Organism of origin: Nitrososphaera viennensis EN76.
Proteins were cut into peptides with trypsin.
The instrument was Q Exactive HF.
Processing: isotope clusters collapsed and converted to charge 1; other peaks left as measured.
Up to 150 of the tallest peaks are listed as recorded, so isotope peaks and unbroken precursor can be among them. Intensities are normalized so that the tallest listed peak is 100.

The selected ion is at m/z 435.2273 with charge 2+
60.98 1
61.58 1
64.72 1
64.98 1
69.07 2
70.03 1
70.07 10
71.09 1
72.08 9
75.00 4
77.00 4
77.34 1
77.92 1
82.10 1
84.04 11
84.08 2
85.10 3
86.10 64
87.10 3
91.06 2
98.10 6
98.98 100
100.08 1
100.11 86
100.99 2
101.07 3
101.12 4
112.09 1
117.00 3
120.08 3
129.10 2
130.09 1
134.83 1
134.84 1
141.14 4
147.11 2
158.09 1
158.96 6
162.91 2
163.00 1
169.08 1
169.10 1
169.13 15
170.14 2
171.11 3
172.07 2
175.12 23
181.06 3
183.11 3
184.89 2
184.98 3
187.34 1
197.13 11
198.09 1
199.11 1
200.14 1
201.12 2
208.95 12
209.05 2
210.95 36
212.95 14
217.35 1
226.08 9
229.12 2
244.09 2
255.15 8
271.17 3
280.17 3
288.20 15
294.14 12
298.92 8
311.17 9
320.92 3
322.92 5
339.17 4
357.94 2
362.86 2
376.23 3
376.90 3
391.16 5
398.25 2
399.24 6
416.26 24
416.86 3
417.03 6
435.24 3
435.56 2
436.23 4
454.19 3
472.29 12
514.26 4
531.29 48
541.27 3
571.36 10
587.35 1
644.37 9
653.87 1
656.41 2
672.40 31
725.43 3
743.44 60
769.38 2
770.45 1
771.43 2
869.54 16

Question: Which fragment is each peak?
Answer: y1+ +R at 175.12; y2+ +I at 288.20; y3+ +Q at 416.26; y4+ +D at 531.29; y5+ +I at 644.37; b2+ +[Gln->pyro-Glu]-QN at 226.08; b3+ +I at 339.17; b4+ +D at 454.19; y1-NH3+ at 158.09; y2-NH3+ at 271.17; y3-H2O+ at 398.25; y3-NH3+ at 399.24; y4-NH3+ at 514.26; b2-NH3+ at 209.05; a1+ at 84.04; a2+ at 198.09; a3+ at 311.17; imm. L/I at 86.10; imm. Q at 101.07; imm. R-NH3 at 112.09; imm. L/I M+1 at 87.10

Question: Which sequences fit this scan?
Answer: [Gln->pyro-Glu]-QNIDQIR [high, 99%]

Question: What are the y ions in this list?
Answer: y1, y2, y3, y4 and y5.

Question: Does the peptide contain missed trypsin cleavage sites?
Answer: Count: 0.